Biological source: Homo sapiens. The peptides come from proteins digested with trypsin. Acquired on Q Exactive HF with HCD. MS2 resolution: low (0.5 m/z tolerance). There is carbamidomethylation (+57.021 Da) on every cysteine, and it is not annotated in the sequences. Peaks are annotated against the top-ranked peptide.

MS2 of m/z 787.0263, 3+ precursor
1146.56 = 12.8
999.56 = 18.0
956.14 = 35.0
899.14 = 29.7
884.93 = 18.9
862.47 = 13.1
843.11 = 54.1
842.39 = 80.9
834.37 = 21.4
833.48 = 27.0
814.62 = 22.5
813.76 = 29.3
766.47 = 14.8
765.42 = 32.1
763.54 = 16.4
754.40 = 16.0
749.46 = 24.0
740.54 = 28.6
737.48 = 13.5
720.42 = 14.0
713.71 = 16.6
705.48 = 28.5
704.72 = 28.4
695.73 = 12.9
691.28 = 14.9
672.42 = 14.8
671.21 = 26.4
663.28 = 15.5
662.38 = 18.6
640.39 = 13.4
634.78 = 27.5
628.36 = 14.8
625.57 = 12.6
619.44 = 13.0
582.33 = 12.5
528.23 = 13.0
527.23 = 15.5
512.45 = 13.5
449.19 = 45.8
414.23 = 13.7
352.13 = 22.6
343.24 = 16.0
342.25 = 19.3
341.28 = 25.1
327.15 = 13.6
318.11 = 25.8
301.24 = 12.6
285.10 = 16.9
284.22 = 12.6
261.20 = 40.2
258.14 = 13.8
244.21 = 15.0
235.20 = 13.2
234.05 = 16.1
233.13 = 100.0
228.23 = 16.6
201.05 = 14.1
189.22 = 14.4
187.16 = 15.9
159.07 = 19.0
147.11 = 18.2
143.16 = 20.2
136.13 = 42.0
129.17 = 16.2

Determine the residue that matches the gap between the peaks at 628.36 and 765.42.
The residue mass of histidine (H) is 137.06, which matches the gap of 137.06.

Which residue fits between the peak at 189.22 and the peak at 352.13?
The peaks are 162.91 apart, matching tyrosine (Y) with residue mass 163.06.

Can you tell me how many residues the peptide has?
Number of residues: 25.

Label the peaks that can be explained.
y2 +GL = 189.22, y3 +Y = 352.13, y4 +P = 449.19, b2 +TG = 159.07, b8 = 628.36, b9 +H = 765.42, b11 +PH = 999.56, b14(2+) +GPD = 634.78, b16(2+) +AS = 713.71, b18(2+) +AE = 813.76, b19(2+) +G = 842.39, b20(2+) +L = 899.14, b21(2+) +N = 956.14, b4-18 = 285.10, b19-18(2+) = 833.48, b17-18(2+) or y15-18(2+) = 740.54, b17(2+) or y15(2+) = 749.46, y8 or b10 = 862.47, imm. Y = 136.13, b9+i = 766.47

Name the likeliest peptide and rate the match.
TGSGGPGNHPHGPDASAEGLNPYGL
Assignment confidence: 99%
Next best: none found

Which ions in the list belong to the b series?
b2, b8, b9, b11, b14, b16, b18, b19, b20 and b21.

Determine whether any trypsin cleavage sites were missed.
The peptide contains none.

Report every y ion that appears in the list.
y2, y3 and y4.

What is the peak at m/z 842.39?
Ion: b19(2+). m/z: 842.39. Corresponds to the first 19 residues (TGSGGPGNHPHGPDASAEG), charge 2+.